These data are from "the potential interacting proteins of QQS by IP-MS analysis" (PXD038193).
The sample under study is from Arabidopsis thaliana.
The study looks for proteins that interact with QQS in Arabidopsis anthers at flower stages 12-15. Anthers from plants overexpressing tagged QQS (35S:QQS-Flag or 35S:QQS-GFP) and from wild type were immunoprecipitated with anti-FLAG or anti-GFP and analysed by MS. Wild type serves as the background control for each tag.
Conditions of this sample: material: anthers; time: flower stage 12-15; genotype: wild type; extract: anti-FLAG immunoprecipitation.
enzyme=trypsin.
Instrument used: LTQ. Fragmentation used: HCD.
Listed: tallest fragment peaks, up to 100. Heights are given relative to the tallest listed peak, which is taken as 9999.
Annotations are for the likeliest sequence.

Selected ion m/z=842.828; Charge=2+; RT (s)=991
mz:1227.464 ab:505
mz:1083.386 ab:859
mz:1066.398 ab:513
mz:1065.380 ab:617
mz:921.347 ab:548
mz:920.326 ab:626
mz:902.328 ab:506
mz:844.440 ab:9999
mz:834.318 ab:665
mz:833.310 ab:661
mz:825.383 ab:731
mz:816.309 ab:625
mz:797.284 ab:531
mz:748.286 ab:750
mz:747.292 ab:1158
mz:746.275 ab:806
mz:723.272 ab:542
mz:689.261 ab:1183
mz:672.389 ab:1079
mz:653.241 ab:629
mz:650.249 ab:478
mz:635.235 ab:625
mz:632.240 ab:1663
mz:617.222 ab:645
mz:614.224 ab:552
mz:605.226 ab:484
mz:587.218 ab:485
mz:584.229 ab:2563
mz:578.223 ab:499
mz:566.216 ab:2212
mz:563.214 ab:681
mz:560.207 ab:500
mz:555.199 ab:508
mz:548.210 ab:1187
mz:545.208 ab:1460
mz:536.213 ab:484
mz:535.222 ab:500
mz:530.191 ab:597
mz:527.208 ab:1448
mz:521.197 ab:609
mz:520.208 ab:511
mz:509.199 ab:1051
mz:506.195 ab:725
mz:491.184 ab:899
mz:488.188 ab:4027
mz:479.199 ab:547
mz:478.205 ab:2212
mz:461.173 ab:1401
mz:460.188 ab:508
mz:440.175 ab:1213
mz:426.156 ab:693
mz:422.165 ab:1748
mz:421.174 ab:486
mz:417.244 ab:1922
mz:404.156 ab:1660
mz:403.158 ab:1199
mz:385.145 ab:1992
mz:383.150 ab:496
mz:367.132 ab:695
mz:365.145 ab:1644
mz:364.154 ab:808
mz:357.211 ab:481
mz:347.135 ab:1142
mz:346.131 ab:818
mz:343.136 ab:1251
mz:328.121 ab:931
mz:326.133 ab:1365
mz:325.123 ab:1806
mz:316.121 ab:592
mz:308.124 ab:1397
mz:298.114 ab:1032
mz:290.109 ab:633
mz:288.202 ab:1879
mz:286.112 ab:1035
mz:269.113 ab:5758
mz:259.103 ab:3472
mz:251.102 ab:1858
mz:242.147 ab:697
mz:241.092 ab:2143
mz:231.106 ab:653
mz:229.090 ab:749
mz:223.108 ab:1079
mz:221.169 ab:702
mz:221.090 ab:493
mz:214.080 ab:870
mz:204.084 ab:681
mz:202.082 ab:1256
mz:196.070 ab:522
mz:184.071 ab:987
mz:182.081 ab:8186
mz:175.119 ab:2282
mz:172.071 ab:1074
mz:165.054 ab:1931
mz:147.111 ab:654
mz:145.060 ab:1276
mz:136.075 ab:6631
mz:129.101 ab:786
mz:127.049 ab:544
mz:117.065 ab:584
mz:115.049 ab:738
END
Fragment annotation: 182.081 (y_1); 269.113 (y_2); 326.133 (y_3); 383.150 (y_4); 440.175 (y_5); 527.208 (y_6); 584.229 (y_7); 747.292 (y_8); 834.318 (y_9); 921.347 (y_10); 115.049 (b_2); 172.071 (b_3); 229.090 (b_4); 286.112 (b_5); 343.136 (b_6); 506.195 (b_7); 563.214 (b_8); 650.249 (b_9); 251.102 (y_2-H2O); 308.124 (y_3-H2O); 365.145 (y_4-H2O); 422.165 (y_5-H2O); 509.199 (y_6-H2O); 566.216 (y_7-H2O); 816.309 (y_9-H2O); 325.123 (b_6-H2O); 488.188 (b_7-H2O); 545.208 (b_8-H2O); 632.240 (b_9-H2O); 689.261 (b_10-H2O); 746.275 (b_11-H2O); 833.310 (b_12-H2O); 920.326 (b_13-H2O); 1083.386 (b_14-H2O); 1227.464 (b_16-H2O); 478.205 (a_7); 535.222 (a_8); 117.065 (internal GS-CO); 127.049 (internal GS-H2O); 145.060 (internal GS); 184.071 (internal GSG-H2O); 202.082 (internal GSG); 221.090 (internal GY); 259.103 (internal GSGG); 136.075 (imm. Y)
Proposed sequence: GGGGGGYGSGGSSYGSGGGSY, probability 99%
Modified residues: none
Formula: C68H93N21O30
Share of listed intensity explained: 56%
Bonds covered: 18 of 20
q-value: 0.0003
From protein: Keratin, type II cytoskeletal 1 (KRT1, P04264)
Protein positions: 519-539
Taxon: Homo sapiens
Neutral mass: 1683.641 Da
Cleavage: one end was not made by the enzyme
Residues the ladder does not order: none